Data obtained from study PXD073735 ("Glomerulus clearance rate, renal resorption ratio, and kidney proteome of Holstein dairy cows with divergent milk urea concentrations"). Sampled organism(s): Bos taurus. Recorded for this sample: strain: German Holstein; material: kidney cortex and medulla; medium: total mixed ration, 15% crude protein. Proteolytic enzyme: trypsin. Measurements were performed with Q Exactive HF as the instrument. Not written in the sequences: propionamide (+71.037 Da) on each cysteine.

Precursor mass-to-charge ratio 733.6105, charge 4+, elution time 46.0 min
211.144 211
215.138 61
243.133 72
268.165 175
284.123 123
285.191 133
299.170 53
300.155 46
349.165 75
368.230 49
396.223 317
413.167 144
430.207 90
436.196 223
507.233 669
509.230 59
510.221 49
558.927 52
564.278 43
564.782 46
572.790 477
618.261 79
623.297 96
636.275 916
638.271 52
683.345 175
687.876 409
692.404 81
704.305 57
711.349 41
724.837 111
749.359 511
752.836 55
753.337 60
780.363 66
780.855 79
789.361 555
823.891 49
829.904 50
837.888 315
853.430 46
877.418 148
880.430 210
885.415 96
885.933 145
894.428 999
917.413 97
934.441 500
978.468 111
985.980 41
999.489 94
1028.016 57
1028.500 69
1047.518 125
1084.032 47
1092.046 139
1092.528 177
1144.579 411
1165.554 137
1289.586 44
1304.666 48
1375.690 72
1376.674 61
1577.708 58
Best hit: AVEQASDHKQAPGEEPIPLGQLEASCR (prob. 0.99)
Elemental formula: C123H199N37O44S; Calculated monoisotopic mass: 2930.4192 Da; Precursor mass error: -2.2 ppm; Explained intensity: 78%; Bonds covered: 14 of 26; Protein match: Dipeptidase 1 (DPEP1, Q3SZM7); Protein's organism: Bos taurus; Precursor neutral mass: 2930.413 Da; Order taken from the database: A1-E3, Q4-A11, P12-E14, C26-R27
Peak assignments: 894.428 -> b17++ | 636.275 -> y5 | 507.233 -> y4 | 789.361 -> b15++ | 749.359 -> y6 | 934.441 -> y8 | 572.790 -> y10++ | 1144.579 -> y10 | 396.223 -> PLGQ internal | 837.888 -> b16++ | 436.196 -> y3 | 211.144 -> PI internal | 268.165 -> PLG internal | 877.418 -> y7 | 413.167 -> PGEE internal | 1092.046 -> b21++ | 1165.554 -> b11 | 1047.518 -> y9 | 284.123 -> PGE internal | 724.837 -> b14++ | 917.413 -> y8-NH3 | 885.415 -> b17-H2O++ | 623.297 -> b12-NH3++ | 999.489 -> b19++ | 430.207 -> y7-H2O++ | 780.855 -> b15-NH3++ | 618.261 -> y5-H2O | 349.165 -> y2 | 243.133 -> LE internal | 780.363 -> b15-H2O++ | 215.138 -> LE-CO internal | 1577.708 -> b15 | 1028.016 -> b20++ | 299.170 -> LGQ internal | 558.927 -> b16+++ | 510.221 -> PGEEP internal | 300.155 -> b3 | 564.782 -> y10-NH3++ isotope | 564.278 -> y10-NH3++